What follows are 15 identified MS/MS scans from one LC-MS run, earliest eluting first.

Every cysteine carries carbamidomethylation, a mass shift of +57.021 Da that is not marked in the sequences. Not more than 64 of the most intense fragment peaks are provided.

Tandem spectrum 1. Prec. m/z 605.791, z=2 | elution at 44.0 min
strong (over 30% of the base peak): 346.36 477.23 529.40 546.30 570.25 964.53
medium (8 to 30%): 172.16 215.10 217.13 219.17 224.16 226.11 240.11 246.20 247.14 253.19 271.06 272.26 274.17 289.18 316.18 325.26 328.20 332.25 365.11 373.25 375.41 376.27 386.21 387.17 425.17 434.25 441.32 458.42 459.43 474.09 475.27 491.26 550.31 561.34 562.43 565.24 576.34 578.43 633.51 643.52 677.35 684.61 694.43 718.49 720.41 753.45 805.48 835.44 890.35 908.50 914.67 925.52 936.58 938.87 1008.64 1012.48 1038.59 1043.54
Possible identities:
* FVEDSSSVNAR | confident
Molecular formula: C50H79N15O20
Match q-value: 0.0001
Annotation: 246.20 = y2 | 459.43 = y4 | 546.30 = y5 | 633.51 = y6 | 720.41 = y7 | 835.44 = y8 | 964.53 = y9 | 491.26 = b4 | 578.43 = b5 | 441.32 = y4-H2O | 529.40 = y5-NH3 | 219.17 = a2

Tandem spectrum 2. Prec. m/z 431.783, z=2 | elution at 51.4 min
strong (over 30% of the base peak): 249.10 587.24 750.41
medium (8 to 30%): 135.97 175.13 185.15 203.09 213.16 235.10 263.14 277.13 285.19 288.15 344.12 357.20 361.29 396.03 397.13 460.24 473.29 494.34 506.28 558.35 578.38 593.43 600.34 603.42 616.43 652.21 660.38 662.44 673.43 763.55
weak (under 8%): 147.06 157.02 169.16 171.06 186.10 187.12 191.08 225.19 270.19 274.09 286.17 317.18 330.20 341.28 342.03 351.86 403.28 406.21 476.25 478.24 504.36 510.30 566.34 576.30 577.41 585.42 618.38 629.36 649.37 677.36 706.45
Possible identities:
* VGLVHPLK | probable
Molecular formula: C41H71N11O9
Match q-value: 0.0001
Annotation: 147.06 = y1 | 357.20 = y3 | 494.34 = y4 | 593.43 = y5 | 706.45 = y6 | 763.55 = y7 | 270.19 = b3 | 506.28 = b5 | 603.42 = b6 | 576.30 = y5-NH3 | 585.42 = b6-H2O | 341.28 = a4

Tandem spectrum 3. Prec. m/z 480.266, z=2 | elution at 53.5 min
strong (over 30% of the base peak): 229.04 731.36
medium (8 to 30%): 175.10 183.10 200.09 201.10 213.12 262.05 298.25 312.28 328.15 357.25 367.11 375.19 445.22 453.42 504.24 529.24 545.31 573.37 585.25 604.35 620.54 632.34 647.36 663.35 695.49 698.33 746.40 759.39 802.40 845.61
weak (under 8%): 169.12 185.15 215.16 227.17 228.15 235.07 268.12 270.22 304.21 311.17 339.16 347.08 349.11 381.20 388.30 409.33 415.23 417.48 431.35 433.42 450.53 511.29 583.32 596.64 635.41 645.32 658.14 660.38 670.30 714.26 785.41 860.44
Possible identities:
* VEVQELSR | confident
Molecular formula: C40H70N12O15
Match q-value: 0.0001
Annotation: 175.10 = y1 | 262.05 = y2 | 375.19 = y3 | 504.24 = y4 | 632.34 = y5 | 731.36 = y6 | 860.44 = y7 | 229.04 = b2 | 328.15 = b3 | 585.25 = b5 | 698.33 = b6 | 785.41 = b7 | 714.26 = y6-NH3 | 201.10 = a2 | 670.30 = a6 | 357.25 = y3-H2O or y6-H2O++

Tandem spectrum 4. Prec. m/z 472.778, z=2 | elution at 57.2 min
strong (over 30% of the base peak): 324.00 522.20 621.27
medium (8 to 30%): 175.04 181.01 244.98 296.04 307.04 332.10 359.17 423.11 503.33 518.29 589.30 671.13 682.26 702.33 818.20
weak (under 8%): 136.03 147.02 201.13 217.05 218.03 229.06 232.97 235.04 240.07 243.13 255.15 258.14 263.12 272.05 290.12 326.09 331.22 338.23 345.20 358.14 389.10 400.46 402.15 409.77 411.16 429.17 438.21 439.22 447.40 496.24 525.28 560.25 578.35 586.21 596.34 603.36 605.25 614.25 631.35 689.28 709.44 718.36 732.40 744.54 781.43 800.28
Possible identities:
* EALQTALAK | probable
Molecular formula: C41H73N11O14
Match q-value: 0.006
Annotation: 147.02 = y1 | 218.03 = y2 | 331.22 = y3 | 402.15 = y4 | 503.33 = y5 | 631.35 = y6 | 744.54 = y7 | 296.04 = b3-H2O | 525.28 = b5-H2O | 596.34 = b6-H2O | 709.44 = b7-H2O | 781.43 = b8-NH3

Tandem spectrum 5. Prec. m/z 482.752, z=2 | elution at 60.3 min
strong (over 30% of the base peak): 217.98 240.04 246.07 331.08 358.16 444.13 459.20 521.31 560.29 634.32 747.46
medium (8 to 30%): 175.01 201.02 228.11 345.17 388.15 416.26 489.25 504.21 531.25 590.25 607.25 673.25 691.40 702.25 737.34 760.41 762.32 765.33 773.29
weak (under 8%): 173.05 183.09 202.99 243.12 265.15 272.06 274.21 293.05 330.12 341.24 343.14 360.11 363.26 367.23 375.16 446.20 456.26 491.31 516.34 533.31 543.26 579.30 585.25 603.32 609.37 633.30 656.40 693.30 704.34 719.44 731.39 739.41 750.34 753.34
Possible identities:
* GCLIYPNK | confident
Molecular formula: C43H69N11O12S
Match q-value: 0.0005
Annotation: 358.16 = y3 | 521.31 = y4 | 634.32 = y5 | 747.46 = y6 | 217.98 = b2 | 331.08 = b3 | 444.13 = b4 | 607.25 = b5 | 704.34 = b6 | 243.12 = y2-H2O | 341.24 = y3-NH3 | 504.21 = y4-NH3 | 201.02 = b2-NH3 | 579.30 = a5

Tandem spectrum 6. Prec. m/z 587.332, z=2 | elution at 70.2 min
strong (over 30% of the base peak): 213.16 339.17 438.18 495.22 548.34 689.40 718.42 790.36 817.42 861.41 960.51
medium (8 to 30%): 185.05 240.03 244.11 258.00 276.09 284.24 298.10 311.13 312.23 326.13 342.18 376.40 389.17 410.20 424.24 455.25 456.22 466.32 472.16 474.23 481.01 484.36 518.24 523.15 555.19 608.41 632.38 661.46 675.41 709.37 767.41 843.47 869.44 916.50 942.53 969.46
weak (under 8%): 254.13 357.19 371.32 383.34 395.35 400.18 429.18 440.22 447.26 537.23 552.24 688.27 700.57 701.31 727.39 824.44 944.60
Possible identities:
* EQVVGLTNSVK | confident
Molecular formula: C50H88N14O18
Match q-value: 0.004
Annotation: 447.26 = y4 | 548.34 = y5 | 661.46 = y6 | 718.42 = y7 | 817.42 = y8 | 916.50 = y9 | 523.15 = y10++ | 258.00 = b2 | 357.19 = b3 | 727.39 = b7 | 429.18 = y4-H2O | 700.57 = y7-H2O | 701.31 = y7-NH3 | 240.03 = b2-H2O | 339.17 = b3-H2O | 438.18 = b4-H2O | 495.22 = b5-H2O | 608.41 = b6-H2O | 709.37 = b7-H2O | 824.44 = b8-NH3

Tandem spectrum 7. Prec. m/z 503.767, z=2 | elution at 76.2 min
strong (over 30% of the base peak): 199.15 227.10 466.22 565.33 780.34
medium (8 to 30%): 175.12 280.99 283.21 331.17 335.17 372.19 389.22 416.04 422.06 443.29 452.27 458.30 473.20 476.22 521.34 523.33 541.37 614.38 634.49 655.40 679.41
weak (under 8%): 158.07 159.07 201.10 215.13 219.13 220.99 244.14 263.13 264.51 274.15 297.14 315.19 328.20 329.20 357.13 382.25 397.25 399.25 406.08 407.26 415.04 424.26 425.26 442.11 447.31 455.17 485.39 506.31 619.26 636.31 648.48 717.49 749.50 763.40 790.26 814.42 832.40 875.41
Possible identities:
* ILTNVMCR | confident
Molecular formula: C41H75N13O12S2
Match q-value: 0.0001
Annotation: 175.12 = y1 | 335.17 = y2 | 466.22 = y3 | 565.33 = y4 | 283.21 = y4++ | 679.41 = y5 | 780.34 = y6 | 447.31 = y7++ | 227.10 = b2 | 328.20 = b3 | 541.37 = b5 | 832.40 = b7 | 158.07 = y1-NH3 | 763.40 = y6-NH3 | 875.41 = y7-H2O | 424.26 = b4-H2O | 425.26 = b4-NH3 | 523.33 = b5-H2O | 655.40 = b6-NH3 | 814.42 = b7-H2O | 199.15 = a2

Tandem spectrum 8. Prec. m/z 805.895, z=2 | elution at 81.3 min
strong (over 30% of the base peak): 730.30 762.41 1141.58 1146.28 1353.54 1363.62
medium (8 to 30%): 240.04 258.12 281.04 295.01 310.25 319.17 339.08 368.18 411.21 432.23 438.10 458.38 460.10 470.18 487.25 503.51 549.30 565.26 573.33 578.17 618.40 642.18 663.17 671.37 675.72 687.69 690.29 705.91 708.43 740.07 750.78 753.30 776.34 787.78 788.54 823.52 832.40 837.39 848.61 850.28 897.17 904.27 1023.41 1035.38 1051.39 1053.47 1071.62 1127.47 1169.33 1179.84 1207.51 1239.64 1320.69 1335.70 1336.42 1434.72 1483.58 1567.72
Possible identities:
* KEPDYESCVAIATK | confident
Molecular formula: C69H111N17O25S
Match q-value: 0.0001
Annotation: 319.17 = y3 | 432.23 = y4 | 762.41 = y7 | 1141.58 = y10 | 1353.54 = y12 | 258.12 = b2 | 470.18 = b4 | 1363.62 = b12 | 240.04 = b2-H2O | 832.40 = y8-NH3 or b7-NH3

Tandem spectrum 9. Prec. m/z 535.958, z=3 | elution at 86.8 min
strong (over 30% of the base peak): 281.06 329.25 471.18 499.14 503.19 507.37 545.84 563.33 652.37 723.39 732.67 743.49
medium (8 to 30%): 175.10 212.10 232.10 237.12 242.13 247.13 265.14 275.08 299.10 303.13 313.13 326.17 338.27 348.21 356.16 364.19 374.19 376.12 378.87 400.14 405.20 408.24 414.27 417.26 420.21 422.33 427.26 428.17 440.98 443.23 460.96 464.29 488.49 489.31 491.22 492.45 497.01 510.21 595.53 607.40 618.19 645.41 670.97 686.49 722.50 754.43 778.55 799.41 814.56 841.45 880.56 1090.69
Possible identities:
* AACNVPIHGDVVVVR | confident
Molecular formula: C69H116N22O20S
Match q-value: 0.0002
Annotation: 175.10 = y1 | 686.49 = y6 | 743.49 = y7 | 880.56 = y8 | 440.98 = y8++ | 1090.69 = y10 | 545.84 = y10++ | 595.53 = y11++ | 652.37 = y12++ | 732.67 = y13++ | 303.13 = b3 | 417.26 = b4 | 460.96 = b9++ | 400.14 = b4-NH3 | 499.14 = b5-NH3 | 275.08 = a3

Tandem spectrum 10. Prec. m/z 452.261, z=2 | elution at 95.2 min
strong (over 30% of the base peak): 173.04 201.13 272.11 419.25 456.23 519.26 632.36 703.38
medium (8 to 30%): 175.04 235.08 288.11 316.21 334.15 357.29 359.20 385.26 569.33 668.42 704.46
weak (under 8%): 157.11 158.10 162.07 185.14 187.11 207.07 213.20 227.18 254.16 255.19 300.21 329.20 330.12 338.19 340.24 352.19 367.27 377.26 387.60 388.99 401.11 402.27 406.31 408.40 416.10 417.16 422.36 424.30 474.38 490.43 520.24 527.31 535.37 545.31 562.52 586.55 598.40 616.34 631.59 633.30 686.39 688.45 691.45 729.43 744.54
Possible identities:
* SLALCALR | confident
Molecular formula: C38H70N12O11S
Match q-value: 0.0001
Annotation: 175.04 = y1 | 288.11 = y2 | 359.20 = y3 | 519.26 = y4 | 632.36 = y5 | 703.38 = y6 | 201.13 = b2 | 272.11 = b3 | 385.26 = b4 | 545.31 = b5 | 616.34 = b6 | 729.43 = b7 | 157.11 = y1-H2O | 686.39 = y6-NH3 | 254.16 = b3-H2O | 367.27 = b4-H2O | 527.31 = b5-H2O | 173.04 = a2 | 520.24 = y4 iso1 | 633.30 = y5 iso1 | 704.46 = y6 iso1

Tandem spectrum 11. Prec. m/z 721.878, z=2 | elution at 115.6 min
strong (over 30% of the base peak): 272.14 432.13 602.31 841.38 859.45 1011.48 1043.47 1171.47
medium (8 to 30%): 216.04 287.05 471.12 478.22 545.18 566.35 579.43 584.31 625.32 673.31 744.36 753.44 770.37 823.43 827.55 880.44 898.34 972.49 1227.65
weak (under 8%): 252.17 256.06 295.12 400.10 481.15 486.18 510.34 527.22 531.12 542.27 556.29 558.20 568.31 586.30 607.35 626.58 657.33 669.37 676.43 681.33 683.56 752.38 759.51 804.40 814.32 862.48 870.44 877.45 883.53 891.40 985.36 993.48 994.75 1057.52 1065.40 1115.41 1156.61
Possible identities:
* SQAIALDAAGLCPR | confident
Molecular formula: C60H103N19O20S
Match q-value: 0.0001
Annotation: 272.14 = y2 | 432.13 = y3 | 545.18 = y4 | 602.31 = y5 | 673.31 = y6 | 744.36 = y7 | 859.45 = y8 | 972.49 = y9 | 1043.47 = y10 | 1156.61 = y11 | 1227.65 = y12 | 216.04 = b2 | 287.05 = b3 | 400.10 = b4 | 471.12 = b5 | 584.31 = b6 | 770.37 = b8 | 841.38 = b9 | 898.34 = b10 | 1011.48 = b11 | 1171.47 = b12 | 527.22 = y4-H2O | 566.35 = b6-H2O | 681.33 = b7-H2O | 752.38 = b8-H2O | 823.43 = b9-H2O | 880.44 = b10-H2O | 993.48 = b11-H2O | 556.29 = a6 | 870.44 = a10

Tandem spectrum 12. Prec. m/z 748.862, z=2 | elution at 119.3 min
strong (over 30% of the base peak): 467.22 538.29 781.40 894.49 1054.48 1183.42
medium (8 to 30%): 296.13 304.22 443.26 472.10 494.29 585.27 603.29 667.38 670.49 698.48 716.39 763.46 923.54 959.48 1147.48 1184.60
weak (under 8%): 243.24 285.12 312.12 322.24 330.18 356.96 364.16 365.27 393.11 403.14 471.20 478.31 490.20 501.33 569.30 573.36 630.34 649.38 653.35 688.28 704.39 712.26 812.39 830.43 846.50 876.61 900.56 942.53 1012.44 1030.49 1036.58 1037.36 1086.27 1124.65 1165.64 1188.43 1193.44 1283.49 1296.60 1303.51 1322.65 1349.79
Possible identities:
* ISIECINEAYER | confident
Molecular formula: C63H101N17O23S
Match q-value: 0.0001
Annotation: 304.22 = y2 | 467.22 = y3 | 538.29 = y4 | 667.38 = y5 | 781.40 = y6 | 894.49 = y7 | 1054.48 = y8 | 1183.42 = y9 | 1296.60 = y10 | 443.26 = b4 | 603.29 = b5 | 716.39 = b6 | 830.43 = b7 | 959.48 = b8 | 1030.49 = b9 | 1193.44 = b10 | 1322.65 = b11 | 763.46 = y6-H2O | 296.13 = b3-H2O | 585.27 = b5-H2O | 698.48 = b6-H2O | 812.39 = b7-H2O | 942.53 = b8-NH3 | 1012.44 = b9-H2O | 1184.60 = y9 iso1

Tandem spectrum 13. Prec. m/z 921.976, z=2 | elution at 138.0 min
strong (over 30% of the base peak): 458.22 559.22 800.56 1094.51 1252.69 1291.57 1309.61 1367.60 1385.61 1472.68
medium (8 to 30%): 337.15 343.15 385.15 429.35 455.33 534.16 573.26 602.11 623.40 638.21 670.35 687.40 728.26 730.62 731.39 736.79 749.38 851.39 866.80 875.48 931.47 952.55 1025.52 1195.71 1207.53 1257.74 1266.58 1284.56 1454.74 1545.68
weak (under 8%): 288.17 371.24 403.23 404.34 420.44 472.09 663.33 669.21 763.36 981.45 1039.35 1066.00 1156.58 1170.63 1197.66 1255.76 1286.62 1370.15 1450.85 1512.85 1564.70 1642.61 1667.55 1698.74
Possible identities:
* LSAVYGGTYMLQTPVDK | confident
Molecular formula: C83H131N19O26S
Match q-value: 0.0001
Annotation: 458.22 = y4 | 559.22 = y5 | 687.40 = y6 | 800.56 = y7 | 931.47 = y8 | 1094.51 = y9 | 1195.71 = y10 | 1252.69 = y11 | 1309.61 = y12 | 1472.68 = y13 | 736.79 = y13++ | 371.24 = b4 | 534.16 = b5 | 749.38 = b8 | 1156.58 = b11 | 1284.56 = b12 | 1385.61 = b13 | 669.21 = y6-H2O | 670.35 = y6-NH3 | 573.26 = b6-H2O | 731.39 = b8-H2O | 1025.52 = b10-H2O | 1266.58 = b12-H2O | 1367.60 = b13-H2O | 1564.70 = b15-NH3 | 343.15 = a4 or y3-H2O | 1454.74 = a14 or y13-H2O

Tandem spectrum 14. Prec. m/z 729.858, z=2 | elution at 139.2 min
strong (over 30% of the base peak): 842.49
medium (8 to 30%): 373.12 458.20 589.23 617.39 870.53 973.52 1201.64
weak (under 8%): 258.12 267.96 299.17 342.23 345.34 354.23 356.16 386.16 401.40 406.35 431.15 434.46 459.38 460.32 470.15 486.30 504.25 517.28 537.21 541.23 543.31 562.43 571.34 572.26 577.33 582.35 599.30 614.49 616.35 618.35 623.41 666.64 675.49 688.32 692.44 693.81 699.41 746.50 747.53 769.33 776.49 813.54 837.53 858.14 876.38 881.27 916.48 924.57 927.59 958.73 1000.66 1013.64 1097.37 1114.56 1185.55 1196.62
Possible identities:
* WADIMPGAEEAIR | confident
Molecular formula: C64H99N17O20S
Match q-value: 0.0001
Annotation: 688.32 = y6 | 842.49 = y8 | 973.52 = y9 | 1201.64 = y11 | 258.12 = b2 | 373.12 = b3 | 486.30 = b4 | 342.23 = y3-NH3 | 458.20 = a4 | 589.23 = a5 | 617.39 = y5 or b5

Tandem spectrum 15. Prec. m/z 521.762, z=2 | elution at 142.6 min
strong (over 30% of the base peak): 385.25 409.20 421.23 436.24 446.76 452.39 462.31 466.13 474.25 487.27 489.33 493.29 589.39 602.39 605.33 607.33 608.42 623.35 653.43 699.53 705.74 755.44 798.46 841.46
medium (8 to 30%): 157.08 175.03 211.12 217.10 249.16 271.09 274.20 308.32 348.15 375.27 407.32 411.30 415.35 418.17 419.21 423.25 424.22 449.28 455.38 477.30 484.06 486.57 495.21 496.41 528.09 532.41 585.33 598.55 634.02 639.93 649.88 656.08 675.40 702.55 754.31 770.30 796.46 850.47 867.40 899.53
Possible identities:
* SGGSFWFVR | probable
Molecular formula: C50H67N13O12
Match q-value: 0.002
Annotation: 175.03 = y1 | 274.20 = y2 | 421.23 = y3 | 607.33 = y4 | 754.31 = y5 | 841.46 = y6 | 436.24 = b5 | 157.08 = y1-H2O | 271.09 = b4-H2O | 418.17 = b5-H2O | 850.47 = b8-H2O

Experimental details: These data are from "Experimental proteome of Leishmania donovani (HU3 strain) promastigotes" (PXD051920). The specimen is from Leishmania donovani. Deep proteome profiling of Leishmania donovani HU3 promastigotes used for proteogenomic re-annotation of the genome, including new protein-coding genes, N-terminal extensions and post-translational modifications. A single cultured sample was digested by different procedures (S-Trap or in-gel, trypsin or chymotrypsin) and analysed by LC-MS/MS; there are no experimental groups. Sample details: strain: HU3; material: promastigote cells; time: mid-logarithmic growth phase; medium: RPMI with 10% fetal bovine serum and hemin. enzyme=trypsin. Analysis was carried out on LTQ Orbitrap Velos. Fragment m/z values are accurate only to about 0.5.